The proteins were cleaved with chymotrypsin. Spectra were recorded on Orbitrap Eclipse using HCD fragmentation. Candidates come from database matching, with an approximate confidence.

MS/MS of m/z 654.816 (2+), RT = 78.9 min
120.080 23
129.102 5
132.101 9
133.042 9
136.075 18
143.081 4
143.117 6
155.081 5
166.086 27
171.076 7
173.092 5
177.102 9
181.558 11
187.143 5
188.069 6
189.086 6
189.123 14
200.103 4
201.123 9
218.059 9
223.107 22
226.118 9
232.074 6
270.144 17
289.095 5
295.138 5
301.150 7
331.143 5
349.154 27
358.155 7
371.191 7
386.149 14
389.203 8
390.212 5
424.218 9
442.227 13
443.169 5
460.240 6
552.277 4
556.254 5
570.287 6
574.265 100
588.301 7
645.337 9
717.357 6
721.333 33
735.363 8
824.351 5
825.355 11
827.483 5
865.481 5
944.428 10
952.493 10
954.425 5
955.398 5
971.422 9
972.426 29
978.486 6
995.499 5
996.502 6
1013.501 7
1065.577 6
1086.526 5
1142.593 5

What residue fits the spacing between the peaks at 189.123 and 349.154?
Gap of 160.031 observed, consistent with residue mass 160.031 for cysteine (C) with carbamidomethylation.

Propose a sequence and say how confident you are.
STVTAQFPGAC[Carbamidomethyl]GL [very high, 99%]

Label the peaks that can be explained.
120.08 -> F immonium; 132.10 -> y1; 133.04 -> C(cam) immonium; 155.08 -> internal PG; 171.08 -> b2-H2O; 173.09 -> internal TA; 189.09 -> b2; 189.12 -> y2; 200.10 -> internal AQ; 201.12 -> internal TV; 218.06 -> internal C[Carbamidomethyl]G; 226.12 -> internal PGA; 232.07 -> internal AC[Carbamidomethyl]; 270.14 -> b3-H2O; 289.10 -> internal GAC[Carbamidomethyl]; 301.15 -> internal TAQ; 331.14 -> y3-H2O; 349.15 -> y3; 371.19 -> b4-H2O; 386.15 -> internal PGAC[Carbamidomethyl]; 389.20 -> b4; 442.23 -> b5-H2O; 443.17 -> internal PGAC[Carbamidomethyl]G; 460.24 -> b5; 570.29 -> b6-H2O; 574.27 -> y6; 588.30 -> b6; 717.36 -> b7-H2O; 721.33 -> y7; 735.36 -> b7

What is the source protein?
TAR DNA-binding protein 43 (TARDBP, Q13148), residues 29 to 41.

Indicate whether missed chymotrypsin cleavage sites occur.
Missed sites: 0.